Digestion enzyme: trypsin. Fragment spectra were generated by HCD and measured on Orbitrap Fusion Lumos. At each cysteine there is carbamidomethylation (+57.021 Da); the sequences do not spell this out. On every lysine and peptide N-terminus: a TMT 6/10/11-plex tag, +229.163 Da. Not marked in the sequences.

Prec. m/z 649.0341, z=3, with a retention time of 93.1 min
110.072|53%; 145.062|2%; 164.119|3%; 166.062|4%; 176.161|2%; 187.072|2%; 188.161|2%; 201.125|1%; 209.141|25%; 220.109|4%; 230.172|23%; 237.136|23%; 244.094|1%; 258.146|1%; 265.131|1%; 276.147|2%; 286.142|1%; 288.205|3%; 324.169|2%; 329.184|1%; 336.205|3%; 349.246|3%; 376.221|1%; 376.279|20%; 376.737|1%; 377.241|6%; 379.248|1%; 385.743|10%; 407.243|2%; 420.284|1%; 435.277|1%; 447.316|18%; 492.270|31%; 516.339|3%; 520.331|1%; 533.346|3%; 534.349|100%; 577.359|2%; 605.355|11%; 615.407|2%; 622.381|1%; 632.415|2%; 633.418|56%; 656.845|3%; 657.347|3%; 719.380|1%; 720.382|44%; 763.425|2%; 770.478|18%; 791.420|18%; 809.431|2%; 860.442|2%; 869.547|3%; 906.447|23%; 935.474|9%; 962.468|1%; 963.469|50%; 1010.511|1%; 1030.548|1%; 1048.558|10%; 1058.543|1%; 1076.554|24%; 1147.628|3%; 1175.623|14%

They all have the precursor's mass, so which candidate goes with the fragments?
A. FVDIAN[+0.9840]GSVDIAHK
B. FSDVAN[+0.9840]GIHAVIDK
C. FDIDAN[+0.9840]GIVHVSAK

C, FDIDAN[+0.9840]GIVHVSAK.

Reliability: 99%
Explained peaks: 376.279 = y1 | 447.316 = y2 | 534.349 = y3 | 633.418 = y4 | 770.478 = y5 | 385.743 = y5++ | 869.547 = y6 | 435.277 = y6++ | 520.331 = y8++ | 377.241 = b1 | 492.270 = b2 | 605.355 = b3 | 720.382 = b4 | 791.420 = b5 | 906.447 = b6 | 963.469 = b7 | 1076.554 = b8 | 1175.623 = b9 | 656.845 = b10++ | 516.339 = y3-H2O | 615.407 = y4-H2O | 376.737 = y5-H2O++ | 1058.543 = b8-H2O | 349.246 = a1 | 577.359 = a3 | 763.425 = a5 | 935.474 = a7 | 1048.558 = a8 | 1147.628 = a9 | 187.072 = DA internal | 209.141 = VH-CO internal | 237.136 = VH internal | 244.094 = AN[+0.9840]G internal | 258.146 = VSA internal | 286.142 = N[+0.9840]GI internal | 324.169 = HVS internal | 336.205 = VHV internal | 407.243 = GIVH internal | 110.072 = immonium H | 230.172 = cleaved tag | 657.347 = b10++ isotope